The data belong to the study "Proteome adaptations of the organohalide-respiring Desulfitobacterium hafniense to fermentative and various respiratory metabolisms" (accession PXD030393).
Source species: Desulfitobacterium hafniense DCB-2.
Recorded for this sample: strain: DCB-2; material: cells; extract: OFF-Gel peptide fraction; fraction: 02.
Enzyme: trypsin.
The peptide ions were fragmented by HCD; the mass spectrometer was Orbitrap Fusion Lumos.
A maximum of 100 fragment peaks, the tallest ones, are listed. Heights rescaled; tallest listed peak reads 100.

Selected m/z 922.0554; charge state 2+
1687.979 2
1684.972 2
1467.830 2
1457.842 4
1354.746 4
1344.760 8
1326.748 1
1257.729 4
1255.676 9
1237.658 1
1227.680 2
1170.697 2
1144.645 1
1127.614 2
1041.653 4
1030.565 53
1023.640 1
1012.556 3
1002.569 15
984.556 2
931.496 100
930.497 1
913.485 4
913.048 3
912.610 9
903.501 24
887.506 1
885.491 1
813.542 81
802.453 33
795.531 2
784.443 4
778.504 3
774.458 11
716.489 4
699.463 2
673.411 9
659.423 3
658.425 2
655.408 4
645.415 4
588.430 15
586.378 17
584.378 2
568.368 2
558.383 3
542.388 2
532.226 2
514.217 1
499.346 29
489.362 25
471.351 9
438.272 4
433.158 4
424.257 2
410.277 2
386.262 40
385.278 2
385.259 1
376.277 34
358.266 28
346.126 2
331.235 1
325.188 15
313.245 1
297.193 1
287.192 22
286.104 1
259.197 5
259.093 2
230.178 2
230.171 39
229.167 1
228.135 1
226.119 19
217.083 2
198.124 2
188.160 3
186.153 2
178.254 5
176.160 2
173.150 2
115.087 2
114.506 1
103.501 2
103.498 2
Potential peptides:
1. [TMT6plex]-GVISSEEVPQVLK[TMT6plex] [0.99]
Modified residues: a TMT 6/10/11-plex tag on the N-terminus and a TMT 6/10/11-plex tag on K13
Calculated monoisotopic mass: 1842.0868 Da
Observed mass: 1842.096 Da
Peaks accounted for:
198.124 int PQ-CO
217.083 int SE
226.119 int PQ
228.135 int QV
230.171 cleaved tag
259.093 int EE
259.197 a(1)
287.192 b(1)
325.188 int VPQ
346.126 int SEE
358.266 a(2)
376.277 y(1)
386.262 b(2)
424.257 int VPQV
433.158 int SSEE
438.272 int PQVL
471.351 a(3)
489.362 y(2)
499.346 b(3)
558.383 a(4)
568.368 b(4)-H2O
586.378 b(4)
588.430 y(3)
645.415 a(5)
673.411 b(5)
699.463 y(4)-NH3
716.489 y(4)
774.458 a(6)
784.443 b(6)-H2O
802.453 b(6)
813.542 y(5)
903.501 a(7)
912.610 y(6)
913.048 precursor-H2O^2
913.485 b(7)-H2O
931.496 b(7)
1002.569 a(8)
1012.556 b(8)-H2O
1023.640 y(7)-H2O
1030.565 b(8)
1041.653 y(7)
1127.614 b(9)
1170.697 y(8)
1227.680 a(10)
1237.658 b(10)-H2O
1255.676 b(10)
1257.729 y(9)
1326.748 y(10)-H2O
1344.760 y(10)
1354.746 b(11)
1457.842 y(11)
1467.830 b(12)